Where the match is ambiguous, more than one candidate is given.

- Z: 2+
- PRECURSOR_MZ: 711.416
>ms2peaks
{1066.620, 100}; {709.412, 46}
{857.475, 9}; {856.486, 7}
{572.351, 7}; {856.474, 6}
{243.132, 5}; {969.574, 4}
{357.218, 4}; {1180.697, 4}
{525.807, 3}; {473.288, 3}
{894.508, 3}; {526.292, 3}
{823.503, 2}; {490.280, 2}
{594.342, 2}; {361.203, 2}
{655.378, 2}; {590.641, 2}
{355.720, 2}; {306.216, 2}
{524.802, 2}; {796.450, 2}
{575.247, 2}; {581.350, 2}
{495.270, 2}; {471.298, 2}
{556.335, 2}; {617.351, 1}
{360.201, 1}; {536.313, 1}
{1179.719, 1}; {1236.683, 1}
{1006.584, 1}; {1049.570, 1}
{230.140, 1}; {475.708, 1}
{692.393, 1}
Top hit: IEIPLFHVLNAR (secure, 99%)
Modifications: none
Molecular formula: C67H108N18O16
Explained intensity: 74%
Bonds covered: 8 of 11
Observed mass: 1420.817 Da
Order taken from the database: I1-E2, N10-R12
Fragment matches:
- b2, 243.132
- y3, 360.201
- int IPLF, 471.298
- y4, 473.288
- int PLFH, 495.270
- y5, 572.351
- int PLFHV, 594.342
- y6-NH3, 692.393
- y6, 709.412
- y7, 856.474
- y8, 969.574
- y9-NH3, 1049.570
- y9, 1066.620
- y10, 1179.719

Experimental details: The sample derives from Homo sapiens. Proteins were cut into peptides with trypsin. The data come from timsTOF Pro. Processing: isotope clusters collapsed and converted to charge 1; other peaks left as measured.